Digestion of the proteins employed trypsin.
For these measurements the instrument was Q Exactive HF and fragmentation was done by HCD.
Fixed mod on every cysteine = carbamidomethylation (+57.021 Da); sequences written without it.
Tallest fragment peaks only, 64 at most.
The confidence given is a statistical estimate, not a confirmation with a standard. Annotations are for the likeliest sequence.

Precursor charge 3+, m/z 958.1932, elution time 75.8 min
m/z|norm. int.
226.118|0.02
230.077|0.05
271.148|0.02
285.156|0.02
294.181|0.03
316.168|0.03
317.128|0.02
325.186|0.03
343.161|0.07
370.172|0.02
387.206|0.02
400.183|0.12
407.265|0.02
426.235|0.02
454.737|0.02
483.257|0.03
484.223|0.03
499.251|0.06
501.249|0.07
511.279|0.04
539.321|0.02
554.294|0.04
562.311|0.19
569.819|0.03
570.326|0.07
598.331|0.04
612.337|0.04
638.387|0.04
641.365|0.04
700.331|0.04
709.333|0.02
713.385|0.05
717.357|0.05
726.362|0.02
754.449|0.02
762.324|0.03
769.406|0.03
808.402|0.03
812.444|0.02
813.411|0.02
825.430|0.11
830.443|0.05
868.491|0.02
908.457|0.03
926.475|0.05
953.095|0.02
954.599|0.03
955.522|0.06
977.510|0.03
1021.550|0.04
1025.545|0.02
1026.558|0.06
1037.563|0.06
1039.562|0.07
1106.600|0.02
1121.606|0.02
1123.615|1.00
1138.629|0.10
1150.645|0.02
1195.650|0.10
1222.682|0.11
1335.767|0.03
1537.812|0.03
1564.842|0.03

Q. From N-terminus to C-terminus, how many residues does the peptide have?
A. Residue count: 27.

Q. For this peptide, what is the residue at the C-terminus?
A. K = lysine.

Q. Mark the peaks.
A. 294.181: y2 | 407.265: y3 | 570.326: y4 | 641.365: y5 | 754.449: y6 | 868.491: y7 | 955.522: y8 | 1026.558: y9 | 1123.615: y10 | 562.311: y10++ | 1222.682: y11 | 1335.767: y12 | 1564.842: y14 | 316.168: b3 | 387.206: b4 | 501.249: b5 | 726.362: b7 | 825.430: b8 | 926.475: b9 | 1039.562: b10 | 1138.629: b11 | 1195.650: b12 | 1537.812: b15 | 426.235: y7-NH3++ | 484.223: b5-NH3 | 709.333: b7-NH3 | 808.402: b8-NH3 | 908.457: b9-H2O | 1021.550: b10-H2O | 1121.606: b11-NH3 | 226.118: int. PQ | 230.077: int. ND | 285.156: int. GIN | 317.128: int. MAN | 325.186: int. PQV | 343.161: int. IND | 370.172: int. PASN | 400.183: int. GIND | 483.257: int. PASNL | 539.321: int. PQVTL | 554.294: int. PASNLA | 638.387: int. PQVTLV

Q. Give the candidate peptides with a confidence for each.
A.
1. IAMANPQVTLVGINDLVPASNLAYLFK (99%)